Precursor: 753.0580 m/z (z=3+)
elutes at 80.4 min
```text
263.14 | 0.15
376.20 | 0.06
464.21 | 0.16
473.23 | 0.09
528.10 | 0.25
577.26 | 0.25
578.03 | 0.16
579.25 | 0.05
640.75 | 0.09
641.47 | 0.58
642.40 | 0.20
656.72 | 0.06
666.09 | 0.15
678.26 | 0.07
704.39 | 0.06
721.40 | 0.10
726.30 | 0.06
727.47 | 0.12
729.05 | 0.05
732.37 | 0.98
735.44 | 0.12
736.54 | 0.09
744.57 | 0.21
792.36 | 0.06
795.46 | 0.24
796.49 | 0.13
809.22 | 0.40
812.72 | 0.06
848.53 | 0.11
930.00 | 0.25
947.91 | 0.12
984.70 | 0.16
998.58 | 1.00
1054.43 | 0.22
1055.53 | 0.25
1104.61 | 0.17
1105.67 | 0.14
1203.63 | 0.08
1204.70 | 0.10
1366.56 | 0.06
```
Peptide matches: {"(+229.16)-QLGLPGPPDVPDHAAYHPF": "probable, 90%"}
Elemental formula: C103[13C]4H154N25[15N]O28
Calculated monoisotopic mass: 2256.1530 Da
Matched intensity: 39%
Bond coverage: 6 of 18
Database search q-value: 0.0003
Species: Homo sapiens
Neutral mass: 2256.152 Da
Peptide ends: one end was not made by the enzyme
Peaks accounted for:
```text
263.14 | 0.15 [y2]
376.20 | 0.06 [?]
464.21 | 0.16 [?]
473.23 | 0.09 [?]
528.10 | 0.25 [y9 2+]
577.26 | 0.25 [y10 2+ or y16 3+]
578.03 | 0.16 [?]
579.25 | 0.05 [?]
640.75 | 0.09 [?]
641.47 | 0.58 [b4]
642.40 | 0.20 [b4 isotope]
656.72 | 0.06 [?]
666.09 | 0.15 [?]
678.26 | 0.07 [?]
704.39 | 0.06 [?]
721.40 | 0.10 [b5-NH3]
726.30 | 0.06 [?]
727.47 | 0.12 [?]
729.05 | 0.05 [?]
732.37 | 0.98 [?]
735.44 | 0.12 [?]
736.54 | 0.09 [?]
744.57 | 0.21 [?]
792.36 | 0.06 [?]
795.46 | 0.24 [b6]
796.49 | 0.13 [b6 isotope]
809.22 | 0.40 [y15 2+]
812.72 | 0.06 [b14 2+]
848.53 | 0.11 [?]
930.00 | 0.25 [?]
947.91 | 0.12 [?]
984.70 | 0.16 [?]
998.58 | 1.00 [?]
1054.43 | 0.22 [y9]
1055.53 | 0.25 [?]
1104.61 | 0.17 [b9]
1105.67 | 0.14 [b9 isotope]
1203.63 | 0.08 [b10]
1204.70 | 0.10 [?]
1366.56 | 0.06 [?]
```

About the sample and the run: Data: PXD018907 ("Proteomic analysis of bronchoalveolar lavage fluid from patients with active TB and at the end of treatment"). The biological source of the sample is Homo sapiens. For digestion, trypsin was used. The peptide ions were fragmented by CID; the mass spectrometer was Orbitrap Fusion Lumos. The fragment scans are low resolution (about ±0.5 m/z).